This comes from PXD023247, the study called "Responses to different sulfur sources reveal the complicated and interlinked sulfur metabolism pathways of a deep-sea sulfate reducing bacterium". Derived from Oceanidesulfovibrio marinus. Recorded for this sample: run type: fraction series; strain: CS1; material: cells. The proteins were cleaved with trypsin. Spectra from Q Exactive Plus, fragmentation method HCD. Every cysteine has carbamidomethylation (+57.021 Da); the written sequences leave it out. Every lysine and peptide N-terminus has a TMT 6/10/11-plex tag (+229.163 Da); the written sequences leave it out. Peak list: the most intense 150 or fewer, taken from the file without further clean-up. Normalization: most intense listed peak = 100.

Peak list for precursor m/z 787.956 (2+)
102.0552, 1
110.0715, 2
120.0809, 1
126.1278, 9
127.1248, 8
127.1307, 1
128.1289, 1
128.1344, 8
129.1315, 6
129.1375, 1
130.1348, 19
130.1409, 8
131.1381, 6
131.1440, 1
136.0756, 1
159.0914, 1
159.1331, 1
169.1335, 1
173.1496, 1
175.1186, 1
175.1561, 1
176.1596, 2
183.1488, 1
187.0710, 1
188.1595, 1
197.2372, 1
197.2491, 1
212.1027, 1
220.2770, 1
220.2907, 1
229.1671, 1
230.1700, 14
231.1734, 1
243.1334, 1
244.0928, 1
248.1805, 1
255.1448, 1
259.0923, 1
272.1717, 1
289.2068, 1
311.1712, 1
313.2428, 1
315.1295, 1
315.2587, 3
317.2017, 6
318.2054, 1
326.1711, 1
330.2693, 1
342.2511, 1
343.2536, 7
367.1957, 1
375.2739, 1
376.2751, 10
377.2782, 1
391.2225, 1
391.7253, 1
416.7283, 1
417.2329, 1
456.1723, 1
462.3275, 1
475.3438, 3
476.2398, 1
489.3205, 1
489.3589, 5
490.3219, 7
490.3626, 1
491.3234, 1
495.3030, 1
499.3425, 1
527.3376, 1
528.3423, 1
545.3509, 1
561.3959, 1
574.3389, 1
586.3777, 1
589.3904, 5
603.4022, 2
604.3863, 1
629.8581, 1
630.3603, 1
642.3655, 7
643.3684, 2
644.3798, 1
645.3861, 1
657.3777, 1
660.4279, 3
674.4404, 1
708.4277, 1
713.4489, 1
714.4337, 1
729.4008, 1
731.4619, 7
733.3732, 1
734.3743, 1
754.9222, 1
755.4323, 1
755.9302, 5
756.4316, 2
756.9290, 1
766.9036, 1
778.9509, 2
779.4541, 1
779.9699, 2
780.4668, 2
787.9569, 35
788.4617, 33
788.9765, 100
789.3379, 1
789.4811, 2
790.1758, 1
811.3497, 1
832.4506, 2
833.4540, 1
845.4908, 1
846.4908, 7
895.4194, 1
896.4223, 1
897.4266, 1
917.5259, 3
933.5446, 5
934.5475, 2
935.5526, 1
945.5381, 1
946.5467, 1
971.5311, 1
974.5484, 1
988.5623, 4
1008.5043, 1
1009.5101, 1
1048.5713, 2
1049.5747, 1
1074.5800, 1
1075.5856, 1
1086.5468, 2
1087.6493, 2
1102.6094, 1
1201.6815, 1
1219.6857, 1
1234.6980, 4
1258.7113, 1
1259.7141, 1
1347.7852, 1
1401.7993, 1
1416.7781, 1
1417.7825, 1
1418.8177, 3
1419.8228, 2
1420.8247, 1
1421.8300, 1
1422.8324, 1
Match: SPIN(deam)SLEDLK
Confidence in the match: high, 99%
Modified residues: deamidation on N4
Molecular formula: C64[13C]8H121N13[15N]2O23
Cleavages seen: 7 of 9
Protein match: C4-dicarboxylate ABC transporter (DQK91_17960, A0A6P1ZCY8)
Protein positions: 166-175
Organism: Oceanidesulfovibrio marinus
Neutral mass: 1573.897 Da
Residues the ladder does not order: P2-I3, L6-E7
Assigned peaks: Imm-E at 102.0552, tag reporter at 126.1278, tag reporter at 127.1248, tag reporter at 127.1307, tag reporter at 128.1289, tag reporter at 128.1344, tag reporter at 129.1315, tag reporter at 129.1375, tag reporter at 130.1348, tag reporter at 130.1409, tag reporter at 131.1381, tag reporter at 131.1440, whole tag at 230.1700, whole tag isotope at 231.1734, a1 at 289.2068, b1 at 317.2017, b1 isotope at 318.2054, int. PIN(deam) at 326.1711, y1 at 376.2751, y1 isotope at 377.2782, y2 at 489.3589, y2 isotope at 490.3626, a3 at 499.3425, b3 at 527.3376, b3 isotope at 528.3423, y3-H2O at 586.3777, y3 at 604.3863, y9++ at 629.8581, y9++ isotope at 630.3603, b4 at 642.3655, b4 isotope at 643.3684, b5 at 729.4008, prec-H2O++ at 778.9509, prec-H2O++ isotope at 779.4541, prec++ at 787.9569, prec++ isotope at 788.4617, y6 at 933.5446, y6 isotope at 934.5475, y6 2nd isotope at 935.5526, b7 at 971.5311, y7 at 1048.5713, y7 isotope at 1049.5747, b8 at 1086.5468, y9 at 1258.7113, y9 isotope at 1259.7141